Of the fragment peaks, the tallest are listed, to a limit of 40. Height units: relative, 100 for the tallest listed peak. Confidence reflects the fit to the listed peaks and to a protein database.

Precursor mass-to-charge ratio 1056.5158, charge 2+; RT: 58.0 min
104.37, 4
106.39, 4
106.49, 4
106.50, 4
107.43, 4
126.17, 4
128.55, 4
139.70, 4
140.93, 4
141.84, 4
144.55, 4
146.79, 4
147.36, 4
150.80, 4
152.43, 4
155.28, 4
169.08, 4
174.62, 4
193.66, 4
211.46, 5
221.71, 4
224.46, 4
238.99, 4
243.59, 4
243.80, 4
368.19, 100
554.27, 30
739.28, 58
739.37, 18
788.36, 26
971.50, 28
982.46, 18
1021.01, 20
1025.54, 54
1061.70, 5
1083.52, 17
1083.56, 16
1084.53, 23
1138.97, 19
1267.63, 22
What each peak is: 982.46 y(8) | 1083.52 y(9) | 368.19 b(3) | 554.27 b(4) | 1267.63 b(10)
Best candidate: [Carbamidomethyl]-NPVWYQALTHGLNEEQR
Confidence: 0.40
Other possibilities: nothing close

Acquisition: organism=Homo sapiens. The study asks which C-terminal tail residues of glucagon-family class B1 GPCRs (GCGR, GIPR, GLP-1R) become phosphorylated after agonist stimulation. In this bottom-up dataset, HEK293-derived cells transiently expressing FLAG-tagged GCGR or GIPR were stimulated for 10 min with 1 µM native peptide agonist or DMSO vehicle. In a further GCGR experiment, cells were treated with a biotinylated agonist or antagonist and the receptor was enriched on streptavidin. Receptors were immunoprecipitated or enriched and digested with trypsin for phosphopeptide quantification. Experimental condition: strain: FreeStyle 293-F; material: cells; treatment: glucagon (1-29); dose: 1 µM; time: 10 min. Proteins were subjected to digestion with trypsin.